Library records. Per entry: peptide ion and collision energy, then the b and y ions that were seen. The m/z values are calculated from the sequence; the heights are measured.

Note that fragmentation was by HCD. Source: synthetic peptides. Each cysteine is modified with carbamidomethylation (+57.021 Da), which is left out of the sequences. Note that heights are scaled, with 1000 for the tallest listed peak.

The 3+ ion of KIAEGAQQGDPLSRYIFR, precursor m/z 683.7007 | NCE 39
1) 175.119:360 y1
2) 242.186:20 b2
3) 322.187:40 y2
4) 435.271:20 y3
5) 526.306:1000 y8^2
6) 598.335:50 y4
7) 612.330:10 y10^2
8) 676.359:30 y11^2
9) 740.389:30 y12^2
10) 775.907:20 y13^2
11) 804.418:90 y14^2
12) 868.939:30 y15^2
13) 883.463:40 b9
14) 904.458:160 y16^2
15) 961.000:60 y17^2
16) 998.490:20 b10
17) 1051.605:60 y8

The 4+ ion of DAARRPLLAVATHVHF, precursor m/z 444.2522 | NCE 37
1) 166.086:615 y1
2) 187.071:51 b2
3) 270.140:128 y4^2
4) 285.659:38 b5^2
5) 303.145:564 y2
6) 320.664:64 y5^2
7) 334.185:13 b6^2
8) 356.182:192 y6^2
9) 390.727:141 b7^2
10) 402.214:128 y3
11) 405.716:13 y7^2
12) 447.269:346 b8^2
13) 458.265:26 b13^3
14) 482.788:1000 b9^2
15) 497.777:13 y9^2
16) 532.322:461 b10^2
17) 539.273:103 y4
18) 567.841:282 b11^2
19) 570.311:26 b5
20) 618.365:321 b12^2
21) 640.320:64 y5
22) 686.894:256 b13^2
23) 711.357:51 y6
24) 736.428:51 b14^2
25) 810.426:26 y7
26) 964.569:26 b9

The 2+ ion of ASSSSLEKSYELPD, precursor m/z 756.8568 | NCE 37
1) 159.076:30 b2
2) 231.098:1000 y2
3) 344.182:30 y3
4) 533.257:10 b6
5) 662.299:20 b7
6) 790.394:10 b8
7) 877.426:30 b9
8) 1040.490:20 b10
9) 1169.532:20 b11

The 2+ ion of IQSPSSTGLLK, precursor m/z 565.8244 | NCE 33
1) 147.113:140 y1
2) 242.150:490 b2
3) 260.197:70 y2
4) 329.182:130 b3
5) 373.281:30 y3
6) 401.737:200 y8^2
7) 430.302:80 y4
8) 445.253:30 y9^2
9) 509.282:10 y10^2
10) 531.350:70 y5
11) 618.382:90 y6
12) 705.414:140 y7
13) 802.467:620 y8
14) 889.499:1000 y9
15) 1017.557:40 y10